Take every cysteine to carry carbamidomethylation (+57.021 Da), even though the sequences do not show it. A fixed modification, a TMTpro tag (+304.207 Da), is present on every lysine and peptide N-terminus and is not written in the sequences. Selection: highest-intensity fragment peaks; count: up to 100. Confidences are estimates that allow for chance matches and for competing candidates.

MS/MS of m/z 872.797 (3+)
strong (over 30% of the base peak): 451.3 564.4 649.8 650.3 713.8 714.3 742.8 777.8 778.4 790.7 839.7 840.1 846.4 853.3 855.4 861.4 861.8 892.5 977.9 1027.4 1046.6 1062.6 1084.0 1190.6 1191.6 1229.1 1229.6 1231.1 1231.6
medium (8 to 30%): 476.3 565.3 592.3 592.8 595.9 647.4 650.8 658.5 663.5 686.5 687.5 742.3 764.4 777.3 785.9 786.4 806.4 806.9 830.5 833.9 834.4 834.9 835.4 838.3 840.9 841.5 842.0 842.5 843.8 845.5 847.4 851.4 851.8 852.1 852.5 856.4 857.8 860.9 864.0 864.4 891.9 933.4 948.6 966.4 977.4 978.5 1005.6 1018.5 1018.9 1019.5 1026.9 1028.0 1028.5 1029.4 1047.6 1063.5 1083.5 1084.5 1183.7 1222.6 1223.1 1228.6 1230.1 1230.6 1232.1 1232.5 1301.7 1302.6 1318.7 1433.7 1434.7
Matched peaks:
451.3,y1 +K
564.4,y2 +L
663.5,y3 +V
834.4,y5 +GN
948.6,y6 +N
1005.6,y7 +G
1062.6,y8 +G
1190.6,y10 +GA
595.9,y10^2
1318.7,y11 +Q
1433.7,y12 +D
786.4,y13^2 +H
966.4,y16^2 +CSL
476.3,b2 +GN
686.5,b4 +PI
846.4,b5 +C
933.4,b6 +S
1046.6,b7 +L
1183.7,b8 +H
592.3,b8^2
650.3,b9^2 +D
713.8,b10^2 +Q
742.8,b11^2 +G
777.8,b12^2 +A
806.9,b13^2 +G
834.9,b14^2 +G
891.9,b15^2 +N
977.9,b17^2 +GN
1027.4,b18^2 +V
1084.0,b19^2 +L
565.3,y2 iso1
687.5,b4 iso1
847.4,b5 iso1
1047.6,b7 iso1
1063.5,y8 iso1
1191.6,y10 iso1
1434.7,y12 iso1
Best candidate: GNPICSLHDQGAGGNGNVLK (secure)
Modified residues: only the fixed ones | Molecular formula: C98[13C]14H184N30[15N]4O35S | Explained intensity: 39% | Order not fixed by the main ion series: G1-N2, P3-I4, G16-N17

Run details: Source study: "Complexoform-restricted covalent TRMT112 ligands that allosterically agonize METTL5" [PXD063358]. Taxon: Homo sapiens. Sample conditions: strain: Ramos; material: cells; extract: streptavidin enrichment of probe-labelled proteins (protein-directed ABPP); method: TMT multiplex, MS3, Orbitrap; multiplexed conditions: DMSO or competitors FWG-1A, FWG-1B, FWG-2A, FWG-2B (50 µM, 3 h) followed by alkyne probes FWG-3A, FWG-3B, FWG-4A, FWG-4B (10 µM, 1 h); fraction: 08. Digestion enzyme: trypsin. Fragmentation = CID. Expect fragment mass errors of up to 0.5 m/z.